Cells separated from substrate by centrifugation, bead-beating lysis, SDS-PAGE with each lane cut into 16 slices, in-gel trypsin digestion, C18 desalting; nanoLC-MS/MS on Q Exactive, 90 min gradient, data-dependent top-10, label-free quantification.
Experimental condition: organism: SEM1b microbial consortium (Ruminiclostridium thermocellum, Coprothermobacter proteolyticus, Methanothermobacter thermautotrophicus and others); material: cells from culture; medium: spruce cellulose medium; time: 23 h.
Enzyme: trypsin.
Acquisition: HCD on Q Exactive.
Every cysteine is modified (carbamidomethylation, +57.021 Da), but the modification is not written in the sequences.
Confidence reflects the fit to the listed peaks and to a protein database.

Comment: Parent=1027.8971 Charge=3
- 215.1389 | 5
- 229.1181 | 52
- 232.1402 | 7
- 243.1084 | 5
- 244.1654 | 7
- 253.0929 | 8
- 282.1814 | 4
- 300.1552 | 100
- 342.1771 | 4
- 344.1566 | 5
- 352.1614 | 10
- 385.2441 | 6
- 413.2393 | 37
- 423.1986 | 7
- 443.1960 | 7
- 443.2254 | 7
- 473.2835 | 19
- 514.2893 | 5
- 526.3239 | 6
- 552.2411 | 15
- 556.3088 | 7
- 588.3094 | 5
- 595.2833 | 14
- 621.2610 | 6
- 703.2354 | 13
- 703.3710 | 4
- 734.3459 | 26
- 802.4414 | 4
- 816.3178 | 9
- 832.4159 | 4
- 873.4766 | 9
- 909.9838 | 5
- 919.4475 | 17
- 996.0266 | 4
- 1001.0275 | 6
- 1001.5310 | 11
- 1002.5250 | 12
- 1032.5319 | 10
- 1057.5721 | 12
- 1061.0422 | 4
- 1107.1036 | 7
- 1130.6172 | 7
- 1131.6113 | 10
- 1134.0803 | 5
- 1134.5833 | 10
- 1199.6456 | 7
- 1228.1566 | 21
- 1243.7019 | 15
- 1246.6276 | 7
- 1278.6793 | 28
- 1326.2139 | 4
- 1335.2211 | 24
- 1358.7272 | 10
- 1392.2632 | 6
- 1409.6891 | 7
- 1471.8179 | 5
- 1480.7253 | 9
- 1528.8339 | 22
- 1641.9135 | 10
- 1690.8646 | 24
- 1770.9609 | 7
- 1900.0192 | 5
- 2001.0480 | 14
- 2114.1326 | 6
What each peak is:
mz,ion
232.1402,y2 +GR
473.2835,y4 +QL
588.3094,y5 +D
802.4414,y7 +TL
873.4766,y8 +A
1002.5250,y9 +E
1130.6172,y10 +K
1243.7019,y11 +L
1358.7272,y12 +D
1471.8179,y13 +L
1528.8339,y14 +G
1641.9135,y15 +L
1770.9609,y16 +E
2001.0480,y18 +TE
1001.0275,y18²⁺
2114.1326,y19 +I
1057.5721,y19²⁺
1107.1036,y20²⁺ +V
1199.6456,y22²⁺ +GQ
1228.1566,y23²⁺ +G
1278.6793,y24²⁺ +T
1335.2211,y25²⁺ +L
229.1181,b2 +DI
300.1552,b3 +A
413.2393,b4 +I
526.3239,b5 +L
1326.2139,y25-H2O²⁺
1131.6113,b22-H2O²⁺
385.2441,a4
215.1389,int. LT
243.1084,int. GGQ
342.1771,int. GGQV
344.1566,int. TGGQ
1001.5310,y18²⁺ iso1
Possible identities:
1. DIAILTGGQVITEELGLDLKEATLDQLGR (confidence 99%)
Mods: none
Molecular formula: C134H229N35O47
Monoisotopic mass: 3080.6605 Da
Error: +2.9 ppm
Explained intensity: 65%
Backbone bonds with an ion: 22 of 28
From protein: Chaperonin GroEL (groEL, L7VN33)
Location: 289-317
Organism: Thermoclostridium stercorarium
Precursor neutral mass: 3080.669 Da
Residues whose order the peaks leave open: D1-I2, G8-Q9, T12-E13, T23-L24, Q26-L27, G28-R29